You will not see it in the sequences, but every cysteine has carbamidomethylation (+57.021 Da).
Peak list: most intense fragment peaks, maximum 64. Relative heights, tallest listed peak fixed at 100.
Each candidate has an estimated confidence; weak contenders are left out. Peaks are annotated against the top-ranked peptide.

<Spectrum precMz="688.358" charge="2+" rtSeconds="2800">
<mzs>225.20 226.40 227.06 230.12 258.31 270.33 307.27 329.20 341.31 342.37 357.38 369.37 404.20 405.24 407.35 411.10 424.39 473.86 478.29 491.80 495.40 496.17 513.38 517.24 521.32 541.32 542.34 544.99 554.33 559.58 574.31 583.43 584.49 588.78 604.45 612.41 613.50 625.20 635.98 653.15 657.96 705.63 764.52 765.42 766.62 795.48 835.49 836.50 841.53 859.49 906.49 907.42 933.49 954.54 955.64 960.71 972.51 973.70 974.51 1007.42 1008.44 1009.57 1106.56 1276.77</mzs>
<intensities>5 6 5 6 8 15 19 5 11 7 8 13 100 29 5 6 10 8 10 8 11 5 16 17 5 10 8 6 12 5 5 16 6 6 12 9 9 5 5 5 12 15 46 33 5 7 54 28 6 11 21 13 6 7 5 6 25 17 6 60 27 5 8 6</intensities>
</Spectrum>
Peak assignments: 270.33 is b3; 307.27 is y2; 341.31 is a4; 369.37 is b4; 404.20 is y3; 405.24 is y3 13C; 495.40 is y9-H2O^2+; 513.38 is a6; 517.24 is y4; 541.32 is b6; 604.45 is y5; 612.41 is b7; 764.52 is y6; 835.49 is y7; 836.50 is y7 13C; 841.53 is b9-H2O; 859.49 is b9; 906.49 is y8; 907.42 is y8 13C; 954.54 is b10-H2O; 955.64 is b10-H2O 13C; 972.51 is b10; 973.70 is b10 13C; 1007.42 is y9; 1008.44 is y9 13C; 1106.56 is y10; 1276.77 is y12
First choice: VGLVTAACSLPCK (99%)
PTMs: only the fixed ones
Monoisotopic mass: 1374.6999 Da
Explained intensity: 67%
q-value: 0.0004
Protein: Inositol-3-phosphate synthase 1 (ISYNA1, A0A0B8RVT0)
Organism: Sus scrofa
Observed mass: 1374.701 Da
Residues the ladder does not order: G2-L3, C12-K13

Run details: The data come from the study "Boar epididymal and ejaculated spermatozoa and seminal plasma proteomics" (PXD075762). Origin (species): Sus scrofa domesticus. The sample: strain: Pietrain; material: epididymal spermatozoa; health: mature fertile; fraction: gel band 16; extract: SDS extraction, SDS-PAGE in-gel tryptic digest. Proteolytic enzyme: trypsin. Instrument: LTQ Orbitrap Velos; fragmentation: CID. Low-resolution MS/MS; allow 0.5 m/z on fragment masses.